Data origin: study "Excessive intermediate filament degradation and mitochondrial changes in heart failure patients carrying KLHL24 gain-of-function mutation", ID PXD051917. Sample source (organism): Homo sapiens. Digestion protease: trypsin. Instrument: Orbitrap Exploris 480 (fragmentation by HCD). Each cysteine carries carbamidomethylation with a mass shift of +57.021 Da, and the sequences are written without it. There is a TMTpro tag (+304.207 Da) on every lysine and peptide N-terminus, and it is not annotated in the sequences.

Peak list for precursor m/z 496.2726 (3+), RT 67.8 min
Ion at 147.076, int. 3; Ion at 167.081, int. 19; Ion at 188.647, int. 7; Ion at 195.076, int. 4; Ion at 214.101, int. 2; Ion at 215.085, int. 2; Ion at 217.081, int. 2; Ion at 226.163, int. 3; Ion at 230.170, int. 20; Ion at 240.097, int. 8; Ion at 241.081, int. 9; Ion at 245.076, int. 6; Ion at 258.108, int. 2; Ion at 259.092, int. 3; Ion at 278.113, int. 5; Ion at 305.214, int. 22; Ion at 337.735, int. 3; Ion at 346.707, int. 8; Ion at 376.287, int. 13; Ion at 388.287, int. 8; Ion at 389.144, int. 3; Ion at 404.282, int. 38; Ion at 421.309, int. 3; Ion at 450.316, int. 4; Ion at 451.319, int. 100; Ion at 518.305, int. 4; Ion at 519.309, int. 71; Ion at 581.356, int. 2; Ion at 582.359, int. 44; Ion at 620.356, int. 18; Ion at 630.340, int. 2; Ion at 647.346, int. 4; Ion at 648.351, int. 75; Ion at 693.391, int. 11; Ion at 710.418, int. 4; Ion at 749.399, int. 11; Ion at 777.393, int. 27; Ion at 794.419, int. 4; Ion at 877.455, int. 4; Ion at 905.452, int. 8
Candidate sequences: {"VDEEQMK": "99%"}
PTMs: only the fixed ones
Elemental formula: C51[13C]14H109N11[15N]4O21S
Theoretical neutral mass: 1485.7994 Da
Share of listed intensity explained: 82%
Bonds covered: 6 of 6
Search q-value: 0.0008
Precursor neutral mass: 1485.796 Da
Stretches of unproven order: none
Marked peaks:
- 451.32: y1
- 226.16: y1^2+
- 582.36: y2
- 710.42: y3
- 404.28: b1
- 519.31: b2
- 648.35: b3
- 777.39: b4
- 905.45: b5
- 693.39: y3-17
- 630.34: b3-18
- 376.29: a1
- 620.36: a3
- 749.40: a4
- 877.46: a5
- 217.08: int(DE-28)
- 240.10: int(EQ-18)
- 241.08: int(EE-18)
- 245.08: int(DE)
- 258.11: int(EQ)
- 259.09: int(EE)
- 305.21: intact tag